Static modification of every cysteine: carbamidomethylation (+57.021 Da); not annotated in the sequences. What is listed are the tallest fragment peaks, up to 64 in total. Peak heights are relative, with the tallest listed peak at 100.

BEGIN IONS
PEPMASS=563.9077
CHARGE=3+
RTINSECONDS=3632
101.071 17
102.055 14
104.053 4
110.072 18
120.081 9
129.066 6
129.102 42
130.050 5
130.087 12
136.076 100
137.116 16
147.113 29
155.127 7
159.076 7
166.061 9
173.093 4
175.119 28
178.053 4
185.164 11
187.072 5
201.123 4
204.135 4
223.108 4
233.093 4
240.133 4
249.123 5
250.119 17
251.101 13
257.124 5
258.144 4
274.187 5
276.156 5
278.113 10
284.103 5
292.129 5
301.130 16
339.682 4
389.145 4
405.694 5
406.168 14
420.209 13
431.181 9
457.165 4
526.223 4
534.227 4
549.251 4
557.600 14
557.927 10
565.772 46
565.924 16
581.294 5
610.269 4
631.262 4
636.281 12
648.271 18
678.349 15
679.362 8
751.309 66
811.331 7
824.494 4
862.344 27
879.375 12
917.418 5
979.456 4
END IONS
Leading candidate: NYQQNYQN(deam)SESGEK, almost certain, 99%
Mods: deamidation on N8; Matched intensity: 58%; Bonds covered: 11 of 13; Protein match: Y-box-binding protein 1 (YBX1, P67809); Position in protein: 157-170; Species: Homo sapiens; Neutral mass: 1688.701 Da
Peaks accounted for: y1 147.113, y2 276.156, y4 420.209, y5 549.251, y6 636.281, y7 751.309, y8 879.375, b2 278.113, b3 406.168, b4 534.227, b5 648.271, b6 811.331, y1-H2O 129.102, y1-NH3 130.087, y2-H2O 258.144, y8-NH3 862.344, y8-H2O²⁺ 431.181, b3-NH3 389.145, a2 250.119, internal GE-CO 159.076, internal GE 187.072, internal QQ 257.124, internal YQ 292.129, imm(Q) 101.071, imm(E) 102.055, imm(Y) 136.076

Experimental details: The sample was prepared from Homo sapiens. Recorded for this sample: material: prostate tissue, FFPE radical prostatectomy; extract: whole cell protein extract, FASP digest; method: super-SILAC spike-in, SAX fractionation, Q Exactive. Digested with trypsin. The spectra were recorded with HCD fragmentation.